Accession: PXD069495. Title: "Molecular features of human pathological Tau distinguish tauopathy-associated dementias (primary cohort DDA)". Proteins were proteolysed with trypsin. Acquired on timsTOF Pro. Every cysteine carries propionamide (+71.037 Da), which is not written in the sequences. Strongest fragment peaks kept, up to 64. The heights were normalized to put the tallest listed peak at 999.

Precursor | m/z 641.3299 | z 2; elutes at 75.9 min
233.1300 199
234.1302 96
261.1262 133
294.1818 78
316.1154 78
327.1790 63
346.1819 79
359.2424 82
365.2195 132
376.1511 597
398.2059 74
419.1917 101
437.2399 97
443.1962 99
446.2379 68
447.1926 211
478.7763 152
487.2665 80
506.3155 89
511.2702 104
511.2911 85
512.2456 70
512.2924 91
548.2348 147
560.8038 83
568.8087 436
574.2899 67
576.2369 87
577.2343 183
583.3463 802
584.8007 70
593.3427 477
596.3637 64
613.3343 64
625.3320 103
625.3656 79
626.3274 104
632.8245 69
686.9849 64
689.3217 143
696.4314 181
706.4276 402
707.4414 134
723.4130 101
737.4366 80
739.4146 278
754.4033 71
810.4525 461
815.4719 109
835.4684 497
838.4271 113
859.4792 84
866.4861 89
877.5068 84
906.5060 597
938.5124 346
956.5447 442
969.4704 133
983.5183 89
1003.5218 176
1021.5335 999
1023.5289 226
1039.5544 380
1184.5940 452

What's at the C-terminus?
Arginine [R].

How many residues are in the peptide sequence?
It contains 11 residues.

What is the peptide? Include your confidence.
PYDAELSFALR
Conf.: firm, 99%
Other candidates: nothing close

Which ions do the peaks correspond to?
359.2424: y3 +ALR, 506.3155: y4 +F, 593.3427: y5 +S, 706.4276: y6 +L, 835.4684: y7 +E, 906.5060: y8 +A, 1021.5335: y9 +D, 511.2702: y9++, 1184.5940: y10 +Y, 261.1262: b2 +PY, 376.1511: b3 +D, 447.1926: b4 +A, 576.2369: b5 +E, 689.3217: b6 +L, 1003.5218: y9-H2O, 233.1300: a2, 419.1917: a4, 548.2348: a5, 632.8245: precursor-NH3++, 316.1154: int(DAE)